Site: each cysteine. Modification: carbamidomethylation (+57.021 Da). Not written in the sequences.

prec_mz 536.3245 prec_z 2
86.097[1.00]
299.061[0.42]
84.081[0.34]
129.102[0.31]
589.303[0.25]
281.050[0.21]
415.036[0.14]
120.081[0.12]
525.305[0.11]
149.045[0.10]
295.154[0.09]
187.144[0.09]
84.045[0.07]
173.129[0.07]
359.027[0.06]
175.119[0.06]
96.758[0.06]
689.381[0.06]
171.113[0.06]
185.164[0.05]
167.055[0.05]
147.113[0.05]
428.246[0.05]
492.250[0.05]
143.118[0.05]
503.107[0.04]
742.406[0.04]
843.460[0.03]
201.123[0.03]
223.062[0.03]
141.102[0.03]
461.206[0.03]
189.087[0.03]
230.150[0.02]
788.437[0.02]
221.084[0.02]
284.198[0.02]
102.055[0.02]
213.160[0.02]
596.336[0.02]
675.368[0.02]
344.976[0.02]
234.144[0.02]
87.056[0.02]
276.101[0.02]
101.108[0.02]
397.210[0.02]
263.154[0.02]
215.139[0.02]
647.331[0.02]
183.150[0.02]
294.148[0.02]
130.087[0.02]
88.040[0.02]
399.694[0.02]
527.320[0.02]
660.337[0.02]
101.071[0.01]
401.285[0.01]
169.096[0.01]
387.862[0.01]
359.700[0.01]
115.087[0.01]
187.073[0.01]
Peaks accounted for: 147.113 = y1, 234.144 = y2, 689.381 = y6, 171.113 = b2, 284.198 = b3, 129.102 = y1-H2O, 130.087 = y1-NH3, 143.118 = a2, 527.320 = p-H2O^2, 84.045 = Imm-Q-NH3, 84.081 = Imm-K-NH3, 86.097 = Imm-L/I, 88.040 = Imm-D, 101.071 = Imm-Q, 101.108 = Imm-K
Possible peptides:
#1 LGLVDQLVSK (confident)
Elemental formula: C48H86N12O15 | Theoretical neutral mass: 1070.6336 Da | Precursor mass error: +0.8 ppm | Intensity explained: 43% | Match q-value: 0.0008

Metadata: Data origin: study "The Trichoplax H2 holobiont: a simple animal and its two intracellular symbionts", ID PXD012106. Biological source: Trichoplax sp. H2. Sample details: material: whole animals. The digesting enzyme was trypsin. Instrument: Q Exactive, HCD.